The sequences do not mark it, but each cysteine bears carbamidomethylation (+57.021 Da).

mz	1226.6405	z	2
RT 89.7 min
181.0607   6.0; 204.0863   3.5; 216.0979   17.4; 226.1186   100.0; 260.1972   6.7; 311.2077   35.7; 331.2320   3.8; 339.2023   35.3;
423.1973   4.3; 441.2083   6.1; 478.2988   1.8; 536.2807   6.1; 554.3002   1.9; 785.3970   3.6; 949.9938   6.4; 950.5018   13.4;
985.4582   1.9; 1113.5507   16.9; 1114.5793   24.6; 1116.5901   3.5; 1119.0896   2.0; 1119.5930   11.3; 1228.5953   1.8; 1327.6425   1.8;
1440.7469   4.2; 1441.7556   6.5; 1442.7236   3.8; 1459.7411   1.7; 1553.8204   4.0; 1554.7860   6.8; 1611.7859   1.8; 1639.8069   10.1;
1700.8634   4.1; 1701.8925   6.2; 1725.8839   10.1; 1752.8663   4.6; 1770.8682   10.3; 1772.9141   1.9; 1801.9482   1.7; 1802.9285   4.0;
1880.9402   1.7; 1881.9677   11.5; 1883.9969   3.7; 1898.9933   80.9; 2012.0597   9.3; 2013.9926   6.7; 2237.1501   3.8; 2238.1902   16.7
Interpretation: SQPGALPTFLLVDRGDCFFALK (very strong)
PTMs: only the fixed ones; Chemical formula: C113H174N28O31S; Theoretical neutral mass: 2451.2621 Da; Intensity explained: 67%; Backbone bonds with an ion: 14 of 21
Peaks accounted for:
| m/z | ion |
|---|---|
| 260.1972 | y2+ +LK |
| 331.2320 | y3+ +A |
| 478.2988 | y4+ +F |
| 785.3970 | y6+ +CF |
| 1113.5507 | y9+ +RGD |
| 1228.5953 | y10+ +D |
| 1327.6425 | y11+ +V |
| 1440.7469 | y12+ +L |
| 1553.8204 | y13+ +L |
| 1700.8634 | y14+ +F |
| 1801.9482 | y15+ +T |
| 1898.9933 | y16+ +P |
| 949.9938 | y16++ |
| 2012.0597 | y17+ +L |
| 2237.1501 | y20+ +PGA |
| 1119.0896 | y20++ |
| 216.0979 | b2+ +SQ |
| 441.2083 | b5+ +PGA |
| 554.3002 | b6+ +L |
| 1880.9402 | y16-H2O+ |
| 1881.9677 | y16-NH3+ |
| 423.1973 | b5-H2O+ |
| 536.2807 | b6-H2O+ |
| 226.1186 | internal PGA |
| 339.2023 | internal PGAL |
| 950.5018 | y16++ iso1 |
| 1441.7556 | y12+ iso1 |

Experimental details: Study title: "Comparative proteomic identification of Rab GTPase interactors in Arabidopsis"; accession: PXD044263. The sample is from Arabidopsis thaliana. Experimental condition: strain: Col-0; material: roots; treatment: naphthyl acetic acid; dose: 5 µM; time: 3 days after treatment (17 days growth); medium: 0.3x Murashige and Skoog, 1% sucrose, liquid; extract: anti-GFP co-immunoprecipitation of crosslinked microsomes. Digest: trypsin. The instrument was Q Exactive.